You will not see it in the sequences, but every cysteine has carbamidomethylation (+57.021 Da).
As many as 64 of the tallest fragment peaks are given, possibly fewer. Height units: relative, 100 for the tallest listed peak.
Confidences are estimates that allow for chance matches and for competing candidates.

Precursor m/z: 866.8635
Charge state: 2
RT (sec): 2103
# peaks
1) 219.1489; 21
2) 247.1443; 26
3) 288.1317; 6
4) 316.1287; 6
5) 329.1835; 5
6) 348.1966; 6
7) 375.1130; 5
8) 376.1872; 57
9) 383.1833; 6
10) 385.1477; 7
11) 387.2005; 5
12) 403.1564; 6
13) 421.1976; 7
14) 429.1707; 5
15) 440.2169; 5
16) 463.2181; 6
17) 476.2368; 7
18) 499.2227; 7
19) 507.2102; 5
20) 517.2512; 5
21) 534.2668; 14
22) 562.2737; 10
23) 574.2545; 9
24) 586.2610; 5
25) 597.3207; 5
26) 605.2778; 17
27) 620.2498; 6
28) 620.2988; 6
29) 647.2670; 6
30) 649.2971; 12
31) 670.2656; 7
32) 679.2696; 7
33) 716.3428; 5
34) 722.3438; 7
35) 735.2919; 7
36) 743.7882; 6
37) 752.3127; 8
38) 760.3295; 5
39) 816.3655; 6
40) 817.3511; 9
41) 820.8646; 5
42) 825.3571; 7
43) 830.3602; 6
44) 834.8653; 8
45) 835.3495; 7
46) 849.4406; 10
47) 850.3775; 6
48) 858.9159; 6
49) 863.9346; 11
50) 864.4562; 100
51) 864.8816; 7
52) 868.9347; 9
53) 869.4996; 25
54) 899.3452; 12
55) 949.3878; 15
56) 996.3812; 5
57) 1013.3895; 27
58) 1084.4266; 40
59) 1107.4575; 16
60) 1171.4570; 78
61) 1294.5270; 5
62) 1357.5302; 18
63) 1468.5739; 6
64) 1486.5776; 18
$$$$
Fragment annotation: 476.2368 y_4+, 605.2778 y_5+, 752.3127 y_6+, 899.3452 y_7+, 1013.3895 y_8+, 1084.4266 y_9+, 1171.4570 y_10+, 1357.5302 y_11+, 679.2696 y_11++, 1486.5776 y_12+, 743.7882 y_12++, 247.1443 b_2+, 376.1872 b_3+, 649.2971 b_5+, 329.1835 y_3-H2O+, 735.2919 y_6-NH3+, 835.3495 y_7-CH4SO+, 949.3878 y_8-CH4SO+, 1107.4575 y_10-CH4SO+, 670.2656 y_11-H2O++, 1468.5739 y_12-H2O+, 816.3655 b_7-H2O+, 817.3511 b_7-NH3+, 219.1489 a_2+, 348.1966 a_3+, 834.8653 precursor-CH4SO++, 288.1317 int EW-CO, 316.1287 int EW
Best candidate: FVEWSANM(ox)M(ox)EEEAK - very high
Calculated monoisotopic mass: 1731.7120 Da
Backbone bonds with an ion: 9 of 13

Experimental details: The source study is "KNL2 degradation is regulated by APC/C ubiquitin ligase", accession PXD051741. The origin of the sample is Arabidopsis thaliana. Recorded for this sample: extract: IgG bead affinity purification, in-gel tryptic digest. Digestion: trypsin. The instrument used was maXis.